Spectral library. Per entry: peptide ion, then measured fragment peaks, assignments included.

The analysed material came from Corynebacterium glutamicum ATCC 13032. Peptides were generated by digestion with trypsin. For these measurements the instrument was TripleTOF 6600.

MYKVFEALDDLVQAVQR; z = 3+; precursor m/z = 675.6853
112.078 0.42
120.083 0.27 (Imm-F)
129.105 0.85
136.074 0.26 (Imm-Y)
138.093 0.27
158.101 0.39
173.126 0.27
175.120 0.65 (y1)
190.120 0.38
195.108 0.35
201.116 0.27
223.133 0.22
229.124 0.39
242.132 0.23
249.141 0.20
262.166 0.23
267.121 0.27 (a2)
277.144 0.24
286.147 0.58 (y2-NH3)
299.169 0.34
303.173 0.24 (y2)
348.166 0.43
369.217 0.24
376.183 0.23
402.247 0.59 (y3)
427.255 0.23
436.807 0.23
473.283 0.62 (y4)
476.276 0.26
499.271 0.23
548.292 0.24
584.317 0.58 (y5-NH3)
601.346 1.00 (y5)
700.403 0.92 (y6)
781.420 0.19
813.505 0.23 (y7)
879.458 0.32
900.410 0.19
935.562 0.21
1043.546 0.42 (y9)
Probability correct: 0.99